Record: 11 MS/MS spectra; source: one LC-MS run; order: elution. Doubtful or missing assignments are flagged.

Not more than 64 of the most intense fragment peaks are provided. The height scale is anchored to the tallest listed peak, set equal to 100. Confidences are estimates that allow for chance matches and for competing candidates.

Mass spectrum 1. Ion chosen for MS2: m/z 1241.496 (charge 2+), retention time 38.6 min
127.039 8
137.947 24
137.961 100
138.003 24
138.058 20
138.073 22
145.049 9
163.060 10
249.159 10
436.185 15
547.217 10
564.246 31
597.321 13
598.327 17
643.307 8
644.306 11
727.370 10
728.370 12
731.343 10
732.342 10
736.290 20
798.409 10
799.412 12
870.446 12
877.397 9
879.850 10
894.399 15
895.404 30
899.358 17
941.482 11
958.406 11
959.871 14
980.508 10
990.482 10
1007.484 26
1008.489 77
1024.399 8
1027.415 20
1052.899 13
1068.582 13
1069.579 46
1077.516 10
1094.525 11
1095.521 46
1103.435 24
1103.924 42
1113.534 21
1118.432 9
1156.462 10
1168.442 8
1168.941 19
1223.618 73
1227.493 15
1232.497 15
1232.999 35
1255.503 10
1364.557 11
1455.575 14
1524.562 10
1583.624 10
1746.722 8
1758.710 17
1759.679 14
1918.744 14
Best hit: YITGEC[+57.0215]PHC[+57.0215]HAEGAYGDQC[+57.0215]EK, confident
Interpreted peaks: 436.185 y3; 564.246 y4; 736.290 y6; 899.358 y7; 1027.415 y9; 1156.462 y10; 1227.493 y11; 1364.557 y12; 1524.562 y13; 1758.710 y15; 879.850 y15^2; 1024.399 y17^2; 1052.899 y18^2; 1103.435 y19^2; 958.406 b8; 1118.432 b9; 1255.503 b10; 1455.575 b12; 1583.624 b14; 1746.722 b15; 1918.744 b17; 959.871 b17^2; 1103.924 b19^2; 1168.442 b20^2; 547.217 y4-NH3; 249.159 a2; 1232.497 prec-H2O^2; 1232.999 prec-NH3^2; 1168.941 b20^2 iso1

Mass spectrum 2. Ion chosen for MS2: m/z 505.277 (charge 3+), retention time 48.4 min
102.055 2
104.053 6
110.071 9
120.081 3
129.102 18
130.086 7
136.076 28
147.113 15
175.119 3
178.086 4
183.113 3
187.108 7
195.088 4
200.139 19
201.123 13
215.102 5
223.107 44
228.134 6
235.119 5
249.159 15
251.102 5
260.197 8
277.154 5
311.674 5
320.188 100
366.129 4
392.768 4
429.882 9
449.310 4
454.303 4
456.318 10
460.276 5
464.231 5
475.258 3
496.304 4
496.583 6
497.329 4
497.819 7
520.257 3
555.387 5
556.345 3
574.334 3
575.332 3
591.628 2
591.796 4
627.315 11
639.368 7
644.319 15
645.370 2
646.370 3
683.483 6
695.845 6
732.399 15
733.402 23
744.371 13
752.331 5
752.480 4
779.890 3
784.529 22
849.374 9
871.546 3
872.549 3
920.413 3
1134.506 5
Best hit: MKEHLSNTLAEIK, probable
Interpreted peaks: 147.113 y1; 260.197 y2; 460.276 y4; 129.102 y1-H2O; 130.086 y1-NH3; 556.345 y5-NH3; 102.055 imm(E); 104.053 imm(M); 110.071 imm(H)

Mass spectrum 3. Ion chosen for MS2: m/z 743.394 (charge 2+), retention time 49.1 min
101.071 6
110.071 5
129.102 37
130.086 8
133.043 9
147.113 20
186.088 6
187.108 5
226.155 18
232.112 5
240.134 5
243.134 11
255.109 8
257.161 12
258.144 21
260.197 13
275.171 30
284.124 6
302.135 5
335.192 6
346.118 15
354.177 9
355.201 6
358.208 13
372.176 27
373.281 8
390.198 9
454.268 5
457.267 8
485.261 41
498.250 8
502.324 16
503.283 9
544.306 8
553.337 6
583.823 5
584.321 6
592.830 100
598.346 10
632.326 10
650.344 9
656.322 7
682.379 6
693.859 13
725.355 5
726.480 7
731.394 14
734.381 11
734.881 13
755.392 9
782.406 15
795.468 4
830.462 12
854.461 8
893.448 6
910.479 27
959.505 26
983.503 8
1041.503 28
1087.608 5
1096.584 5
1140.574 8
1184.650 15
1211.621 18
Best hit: VSDPKEVVELDQK, confident
Interpreted peaks: 147.113 y1; 275.171 y2; 390.198 y3; 503.283 y4; 632.326 y5; 731.394 y6; 830.462 y7; 959.505 y8; 1087.608 y9; 544.306 y9^2; 1184.650 y10; 592.830 y10^2; 650.344 y11^2; 693.859 y12^2; 187.108 b2; 302.135 b3; 656.322 b6; 755.392 b7; 854.461 b8; 983.503 b9; 1096.584 b10; 1211.621 b11; 129.102 y1-H2O; 130.086 y1-NH3; 257.161 y2-H2O; 258.144 y2-NH3; 583.823 y10-H2O^2; 584.321 y10-NH3^2; 284.124 b3-H2O; 734.881 prec-NH3^2; 226.155 int. PK; 243.134 int. EL; 454.268 int. PKEV; 553.337 int. PKEVV; 682.379 int. PKEVVE; 101.071 imm(Q)
Further peaks fit a co-eluting peptide: ANC[+57.0215]VMQGNIYTSK (2+, m/z 743.35): 186.088 b2; 335.192 y3; 346.118 b3; 782.406 y7; 1041.503 y9; 1140.574 y10

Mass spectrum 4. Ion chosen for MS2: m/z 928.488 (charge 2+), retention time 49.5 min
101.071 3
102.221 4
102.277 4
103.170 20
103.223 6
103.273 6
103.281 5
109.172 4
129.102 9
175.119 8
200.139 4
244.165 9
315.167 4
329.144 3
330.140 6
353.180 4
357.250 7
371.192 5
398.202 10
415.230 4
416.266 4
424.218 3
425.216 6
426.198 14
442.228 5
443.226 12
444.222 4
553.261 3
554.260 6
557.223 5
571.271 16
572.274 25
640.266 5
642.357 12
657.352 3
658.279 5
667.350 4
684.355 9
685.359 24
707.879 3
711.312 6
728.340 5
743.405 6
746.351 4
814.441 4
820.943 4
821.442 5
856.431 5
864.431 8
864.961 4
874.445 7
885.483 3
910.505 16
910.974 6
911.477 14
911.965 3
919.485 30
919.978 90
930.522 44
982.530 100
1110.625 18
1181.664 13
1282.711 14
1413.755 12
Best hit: QSGGIMTAKPAATPEIQR, confident
Interpreted peaks: 175.119 y1; 416.266 y3; 642.357 y5; 743.405 y6; 814.441 y7; 885.483 y8; 982.530 y9; 1110.625 y10; 1181.664 y11; 1282.711 y12; 1413.755 y13; 820.943 y16^2; 330.140 b4; 443.226 b5; 746.351 b8; 874.445 b9; 425.216 b5-H2O; 426.198 b5-NH3; 728.340 b8-H2O; 856.431 b9-H2O; 101.071 a1; 415.230 a5; 919.485 prec-H2O^2; 919.978 prec-NH3^2; 200.139 int. AK; 315.167 int. SGGI; 353.180 int. EIQ-H2O; 371.192 int. EIQ; 821.442 y16^2 iso1

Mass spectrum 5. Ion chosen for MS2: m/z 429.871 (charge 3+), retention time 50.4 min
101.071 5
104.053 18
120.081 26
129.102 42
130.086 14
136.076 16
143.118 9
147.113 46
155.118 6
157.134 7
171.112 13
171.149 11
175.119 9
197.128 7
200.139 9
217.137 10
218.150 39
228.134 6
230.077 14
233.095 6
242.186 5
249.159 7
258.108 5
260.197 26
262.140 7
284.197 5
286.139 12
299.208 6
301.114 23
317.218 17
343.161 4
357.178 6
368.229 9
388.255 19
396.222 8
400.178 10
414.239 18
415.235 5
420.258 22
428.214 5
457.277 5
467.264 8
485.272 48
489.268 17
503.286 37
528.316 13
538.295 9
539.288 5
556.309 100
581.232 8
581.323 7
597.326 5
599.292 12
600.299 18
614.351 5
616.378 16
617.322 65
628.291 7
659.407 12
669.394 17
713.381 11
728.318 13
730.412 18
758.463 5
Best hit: DNHVDFAGGIDK, probable
Interpreted peaks: 147.113 y1; 262.140 y2; 489.268 y5; 230.077 b2; 581.232 b5; 400.178 b7^2; 129.102 y1-H2O; 130.086 y1-NH3; 414.239 y4-H2O; 120.081 imm(F)
Further peaks fit a co-eluting peptide: KGLDAALNDAVAK (3+, m/z 429.24): 218.150 y2; 299.208 b3; 317.218 y3; 388.255 y4; 485.272 b5; 503.286 y5; 556.309 b6; 617.322 y6; 669.394 b7; 730.412 y7

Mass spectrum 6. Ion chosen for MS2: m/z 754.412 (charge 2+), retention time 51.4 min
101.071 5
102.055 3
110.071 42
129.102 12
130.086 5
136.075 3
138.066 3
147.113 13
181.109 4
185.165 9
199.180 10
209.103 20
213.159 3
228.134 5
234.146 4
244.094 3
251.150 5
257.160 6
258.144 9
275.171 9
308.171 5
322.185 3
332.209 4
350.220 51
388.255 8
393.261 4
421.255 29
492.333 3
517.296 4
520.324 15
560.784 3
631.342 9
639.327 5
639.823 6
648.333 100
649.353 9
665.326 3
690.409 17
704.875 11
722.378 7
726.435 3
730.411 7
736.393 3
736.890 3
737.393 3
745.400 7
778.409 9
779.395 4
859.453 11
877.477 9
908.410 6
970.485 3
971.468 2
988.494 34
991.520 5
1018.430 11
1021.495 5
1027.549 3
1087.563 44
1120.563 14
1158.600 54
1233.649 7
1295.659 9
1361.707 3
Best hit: VLHAVEEVNELQK, confident
Interpreted peaks: 147.113 y1; 275.171 y2; 388.255 y3; 517.296 y4; 631.342 y5; 730.411 y6; 859.453 y7; 988.494 y8; 1087.563 y9; 1158.600 y10; 1295.659 y11; 648.333 y11^2; 704.875 y12^2; 213.159 b2; 350.220 b3; 421.255 b4; 520.324 b5; 778.409 b7; 877.477 b8; 991.520 b9; 1120.563 b10; 560.784 b10^2; 1233.649 b11; 1361.707 b12; 129.102 y1-H2O; 130.086 y1-NH3; 257.160 y2-H2O; 258.144 y2-NH3; 970.485 y8-H2O; 971.468 y8-NH3; 639.327 y11-H2O^2; 639.823 y11-NH3^2; 332.209 b3-H2O; 185.165 a2; 393.261 a4; 492.333 a5; 745.400 prec-H2O^2; 181.109 int. HA-CO; 209.103 int. HA; 244.094 int. NE; 251.150 int. LH; 308.171 int. HAV; 322.185 int. LHA; 101.071 imm(Q); 102.055 imm(E); 110.071 imm(H)

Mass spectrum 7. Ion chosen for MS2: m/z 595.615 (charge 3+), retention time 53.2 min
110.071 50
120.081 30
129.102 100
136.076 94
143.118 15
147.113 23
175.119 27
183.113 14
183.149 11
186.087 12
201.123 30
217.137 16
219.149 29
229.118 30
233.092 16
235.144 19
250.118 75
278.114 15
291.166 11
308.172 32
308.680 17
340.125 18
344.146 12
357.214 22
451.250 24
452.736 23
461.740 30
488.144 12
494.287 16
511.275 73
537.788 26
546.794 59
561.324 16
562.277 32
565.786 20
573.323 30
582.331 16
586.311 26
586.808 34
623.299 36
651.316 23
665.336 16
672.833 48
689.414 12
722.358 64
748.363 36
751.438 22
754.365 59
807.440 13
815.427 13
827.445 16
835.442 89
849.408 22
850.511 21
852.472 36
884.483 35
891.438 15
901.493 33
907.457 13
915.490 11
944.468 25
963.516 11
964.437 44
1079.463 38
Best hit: NYYVDNDPDKGVMVR, confident
Interpreted peaks: 175.119 y1; 561.324 y5; 689.414 y6; 901.493 y8; 451.250 y8^2; 565.786 y10^2; 623.299 y11^2; 672.833 y12^2; 754.365 y13^2; 278.114 b2; 250.118 a2; 136.076 imm(Y)

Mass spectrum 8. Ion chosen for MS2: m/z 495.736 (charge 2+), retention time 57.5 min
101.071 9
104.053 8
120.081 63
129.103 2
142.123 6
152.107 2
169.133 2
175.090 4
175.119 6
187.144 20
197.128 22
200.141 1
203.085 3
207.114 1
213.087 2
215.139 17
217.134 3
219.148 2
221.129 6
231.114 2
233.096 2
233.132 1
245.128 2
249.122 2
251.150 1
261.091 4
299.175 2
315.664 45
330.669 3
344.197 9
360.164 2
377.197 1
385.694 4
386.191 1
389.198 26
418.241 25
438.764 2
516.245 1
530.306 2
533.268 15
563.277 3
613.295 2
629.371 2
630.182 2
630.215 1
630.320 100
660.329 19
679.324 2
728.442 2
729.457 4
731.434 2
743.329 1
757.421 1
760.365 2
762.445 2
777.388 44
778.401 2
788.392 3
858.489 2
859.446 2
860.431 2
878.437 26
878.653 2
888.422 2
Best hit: MAQPWAMR, probable
Interpreted peaks: 175.119 y1; 377.197 y3; 563.277 y4; 660.329 y5; 330.669 y5^2; 788.392 y6; 203.085 b2; 175.090 a2; 101.071 imm(Q); 104.053 imm(M)

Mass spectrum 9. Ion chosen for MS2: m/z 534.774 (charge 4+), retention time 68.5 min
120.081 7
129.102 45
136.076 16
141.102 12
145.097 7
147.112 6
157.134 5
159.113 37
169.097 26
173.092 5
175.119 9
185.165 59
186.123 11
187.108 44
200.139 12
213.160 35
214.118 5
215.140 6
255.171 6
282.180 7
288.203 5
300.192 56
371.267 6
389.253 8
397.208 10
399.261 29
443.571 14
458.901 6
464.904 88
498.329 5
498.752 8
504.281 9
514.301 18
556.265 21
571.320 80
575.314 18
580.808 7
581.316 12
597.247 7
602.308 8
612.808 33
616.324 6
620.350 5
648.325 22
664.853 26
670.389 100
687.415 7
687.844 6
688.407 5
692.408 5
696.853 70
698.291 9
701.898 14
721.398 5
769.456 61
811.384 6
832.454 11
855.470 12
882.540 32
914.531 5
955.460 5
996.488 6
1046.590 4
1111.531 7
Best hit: IGTYNPNTNPATVDLKFDR, possible
Interpreted peaks: 175.119 y1; 397.208 y6^2; 581.316 y10^2; 120.081 imm(F); 136.076 imm(Y)
Further peaks fit a co-eluting peptide: SVIVVGPELR (2+, m/z 534.82): 187.108 b2; 288.203 y2; 300.192 b3; 399.261 b4; 498.329 b5; 514.301 y4; 571.320 y5; 670.389 y6; 769.456 y7; 882.540 y8

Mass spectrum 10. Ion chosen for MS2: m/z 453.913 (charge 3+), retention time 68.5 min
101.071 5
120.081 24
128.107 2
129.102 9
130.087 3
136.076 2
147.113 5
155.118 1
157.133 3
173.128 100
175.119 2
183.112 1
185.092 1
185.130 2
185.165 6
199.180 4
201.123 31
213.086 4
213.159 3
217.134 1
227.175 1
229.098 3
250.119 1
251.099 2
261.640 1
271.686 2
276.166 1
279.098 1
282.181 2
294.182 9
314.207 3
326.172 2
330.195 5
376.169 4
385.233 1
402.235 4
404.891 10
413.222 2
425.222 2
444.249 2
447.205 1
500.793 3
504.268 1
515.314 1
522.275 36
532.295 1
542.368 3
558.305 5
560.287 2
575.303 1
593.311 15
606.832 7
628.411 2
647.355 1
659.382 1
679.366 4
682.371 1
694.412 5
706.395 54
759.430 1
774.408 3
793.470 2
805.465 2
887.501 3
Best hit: FPDILDNRIEK, probable
Interpreted peaks: 147.113 y1; 659.382 y5; 330.195 y5^2; 774.408 y6; 887.501 y7; 444.249 y7^2; 500.793 y8^2; 558.305 y9^2; 606.832 y10^2; 404.891 y10^3; 129.102 y1-H2O; 130.087 y1-NH3; 217.134 a2; 120.081 imm(F)
Further peaks fit a co-eluting peptide: TVLAPMFK (2+, m/z 453.76): 201.123 b2; 294.182 y2; 314.207 b3; 425.222 y3; 522.275 y4; 593.311 y5; 706.395 y6; 805.465 y7

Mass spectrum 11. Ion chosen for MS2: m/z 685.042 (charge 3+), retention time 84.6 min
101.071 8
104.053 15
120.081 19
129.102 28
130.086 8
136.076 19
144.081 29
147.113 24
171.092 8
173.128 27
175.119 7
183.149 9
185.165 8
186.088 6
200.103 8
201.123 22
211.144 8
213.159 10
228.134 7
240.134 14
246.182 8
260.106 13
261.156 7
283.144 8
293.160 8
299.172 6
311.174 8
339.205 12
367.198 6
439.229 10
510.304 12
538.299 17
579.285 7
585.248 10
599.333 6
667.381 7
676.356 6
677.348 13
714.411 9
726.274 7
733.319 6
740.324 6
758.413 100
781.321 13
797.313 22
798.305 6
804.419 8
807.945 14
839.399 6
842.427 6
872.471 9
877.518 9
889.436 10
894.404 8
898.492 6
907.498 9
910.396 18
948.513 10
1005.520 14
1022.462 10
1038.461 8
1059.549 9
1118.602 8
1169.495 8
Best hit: [-17.0265]-QKAQVPGFRPGMVPMSLVK, probable
Interpreted peaks: 147.113 y1; 246.182 y2; 758.413 y14^2; 807.945 y15^2; 907.498 y17^2; 240.134 b2; 311.174 b3; 439.229 b4; 538.299 b5; 804.419 b15^2; 129.102 y1-H2O; 130.086 y1-NH3; 599.333 y11-NH3^2; 898.492 y17-H2O^2; 293.160 b3-H2O; 510.304 a5; 299.172 int. AQV; 101.071 imm(Q); 104.053 imm(M); 120.081 imm(F)
Further peaks fit a co-eluting peptide: SLMQLAEDM[+15.9949]GMK (2+, m/z 685.31): 201.123 b2; 797.313 y7; 910.396 y8; 1038.461 y9; 1169.495 y10

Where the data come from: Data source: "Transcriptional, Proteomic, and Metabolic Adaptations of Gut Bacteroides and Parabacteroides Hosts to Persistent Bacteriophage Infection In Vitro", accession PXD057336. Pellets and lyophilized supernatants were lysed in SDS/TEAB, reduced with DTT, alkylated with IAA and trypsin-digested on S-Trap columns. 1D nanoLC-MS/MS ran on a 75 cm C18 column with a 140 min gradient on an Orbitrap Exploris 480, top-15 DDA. The peptides come from proteins digested with trypsin. The fragmentation method was HCD, and the measurements were made on Orbitrap Exploris 480.